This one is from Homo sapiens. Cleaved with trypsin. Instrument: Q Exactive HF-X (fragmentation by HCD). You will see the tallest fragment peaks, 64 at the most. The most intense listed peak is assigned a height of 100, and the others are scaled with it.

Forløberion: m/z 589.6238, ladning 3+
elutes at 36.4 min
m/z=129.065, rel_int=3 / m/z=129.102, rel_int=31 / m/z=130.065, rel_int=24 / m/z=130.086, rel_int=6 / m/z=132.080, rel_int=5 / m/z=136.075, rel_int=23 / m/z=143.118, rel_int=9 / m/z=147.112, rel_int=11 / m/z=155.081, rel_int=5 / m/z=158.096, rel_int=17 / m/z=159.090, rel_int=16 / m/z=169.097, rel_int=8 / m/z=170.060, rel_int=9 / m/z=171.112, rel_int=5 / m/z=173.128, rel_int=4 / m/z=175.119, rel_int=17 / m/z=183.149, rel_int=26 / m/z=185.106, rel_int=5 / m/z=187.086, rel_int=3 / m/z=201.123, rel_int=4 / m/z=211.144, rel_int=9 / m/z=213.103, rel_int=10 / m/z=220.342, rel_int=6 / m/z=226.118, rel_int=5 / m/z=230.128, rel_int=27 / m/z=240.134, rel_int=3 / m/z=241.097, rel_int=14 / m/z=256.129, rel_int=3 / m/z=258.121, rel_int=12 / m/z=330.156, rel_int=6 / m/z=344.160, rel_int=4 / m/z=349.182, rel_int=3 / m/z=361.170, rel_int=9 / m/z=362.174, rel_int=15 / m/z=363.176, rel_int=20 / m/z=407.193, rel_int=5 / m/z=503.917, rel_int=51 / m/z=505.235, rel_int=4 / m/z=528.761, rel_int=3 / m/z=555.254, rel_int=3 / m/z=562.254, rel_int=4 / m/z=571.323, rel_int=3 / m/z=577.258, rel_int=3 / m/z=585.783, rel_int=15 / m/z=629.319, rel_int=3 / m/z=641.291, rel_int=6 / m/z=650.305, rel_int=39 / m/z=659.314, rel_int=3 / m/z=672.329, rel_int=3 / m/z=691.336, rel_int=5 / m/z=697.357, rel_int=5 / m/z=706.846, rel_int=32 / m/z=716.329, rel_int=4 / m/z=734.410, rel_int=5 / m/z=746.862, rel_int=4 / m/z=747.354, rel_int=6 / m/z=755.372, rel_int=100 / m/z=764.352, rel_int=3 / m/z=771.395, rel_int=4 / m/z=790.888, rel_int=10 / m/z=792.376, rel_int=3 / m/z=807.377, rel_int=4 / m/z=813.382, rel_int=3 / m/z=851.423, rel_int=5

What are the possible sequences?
{"WAPLENRSPGPGSGGER": "99%"}

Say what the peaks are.
int(PG) at 155.081, imm. W at 159.090, int(AP) at 169.097, y1 at 175.119, int(PL-CO) at 183.149, int(PL) at 211.144, a2 at 230.128, b2 at 258.121, y7(2+) at 330.156, y3-NH3 at 344.160, y9(2+) at 407.193, y15(3+) at 503.917, y5 at 505.235, y11(2+) at 528.761, y6 at 562.254, y12(2+) at 585.783, y7-H2O at 641.291, y13(2+) at 650.305, y7 at 659.314, int(PLENRS) at 697.357, y14(2+) at 706.846, y8 at 716.329, y15-NH3(2+) at 746.862, y15(2+) at 755.372, y16(2+) at 790.888, y9 at 813.382